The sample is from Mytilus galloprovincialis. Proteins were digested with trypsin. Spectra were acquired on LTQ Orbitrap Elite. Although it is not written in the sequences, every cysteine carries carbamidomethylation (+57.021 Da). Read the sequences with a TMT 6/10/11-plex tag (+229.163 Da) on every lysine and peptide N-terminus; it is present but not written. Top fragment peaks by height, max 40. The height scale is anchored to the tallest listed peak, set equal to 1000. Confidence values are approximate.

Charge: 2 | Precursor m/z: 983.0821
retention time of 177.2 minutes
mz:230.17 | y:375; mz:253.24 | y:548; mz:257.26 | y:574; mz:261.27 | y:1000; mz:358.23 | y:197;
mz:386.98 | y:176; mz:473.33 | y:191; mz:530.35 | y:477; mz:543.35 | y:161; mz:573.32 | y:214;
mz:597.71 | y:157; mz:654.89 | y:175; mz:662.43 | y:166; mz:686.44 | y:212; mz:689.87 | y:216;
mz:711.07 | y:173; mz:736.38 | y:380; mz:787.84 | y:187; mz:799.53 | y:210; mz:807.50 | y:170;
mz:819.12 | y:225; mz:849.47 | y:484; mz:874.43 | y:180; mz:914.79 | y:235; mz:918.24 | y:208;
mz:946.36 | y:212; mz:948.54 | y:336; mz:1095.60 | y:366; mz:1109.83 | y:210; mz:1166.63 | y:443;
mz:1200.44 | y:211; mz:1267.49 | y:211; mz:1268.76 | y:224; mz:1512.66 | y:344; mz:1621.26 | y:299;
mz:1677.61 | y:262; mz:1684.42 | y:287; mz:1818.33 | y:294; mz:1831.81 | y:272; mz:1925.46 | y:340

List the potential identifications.
QTNYLVFAIGVGPK, probability 0.99

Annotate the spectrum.
849.47 [b5+] | 530.35 [y3+] | 1166.63 [b8+] | 736.38 [b4+] | 230.17 [whole tag] | 1095.60 [b7+] | 948.54 [b6+] | 573.32 [b3+] | 686.44 [y5+] | 799.53 [y6+] | 358.23 [b1+] | 473.33 [y2+]